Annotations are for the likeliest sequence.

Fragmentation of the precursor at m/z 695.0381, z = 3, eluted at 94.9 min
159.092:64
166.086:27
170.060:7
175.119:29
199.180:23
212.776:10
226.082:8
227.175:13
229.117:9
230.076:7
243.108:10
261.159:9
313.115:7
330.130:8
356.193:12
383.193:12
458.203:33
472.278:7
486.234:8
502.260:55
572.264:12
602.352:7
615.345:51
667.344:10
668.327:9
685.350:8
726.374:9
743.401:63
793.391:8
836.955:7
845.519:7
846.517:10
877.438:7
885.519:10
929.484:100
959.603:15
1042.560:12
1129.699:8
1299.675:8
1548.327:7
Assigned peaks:
y7 929.48
imm. W 159.09
y6 743.40
y4 502.26
y5 615.35
y1 175.12
int LL-CO 199.18
int LL 227.18
b5 572.26
int INQ 356.19
y8 1042.56
b6-H2O 667.34
int NQ 243.11
y6-NH3 726.37
b6-NH3 668.33
b6 685.35
b3-H2O 313.12
b2 230.08
ID: DNTQLLINQLWQLPTER via the M+1 peak
Estimated probability: 0.90
Molecular formula: C92H148N26O29; Backbone bonds with an ion: 9 of 16; Observed mass: 2082.092 Da (M+1 peak)

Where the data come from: In terms of species, the sample is from Homo sapiens. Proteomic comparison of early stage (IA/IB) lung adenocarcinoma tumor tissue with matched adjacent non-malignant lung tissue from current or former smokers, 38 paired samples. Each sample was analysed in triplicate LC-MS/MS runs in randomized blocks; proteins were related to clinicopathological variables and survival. The proteins underwent trypsin digestion. These are HCD spectra.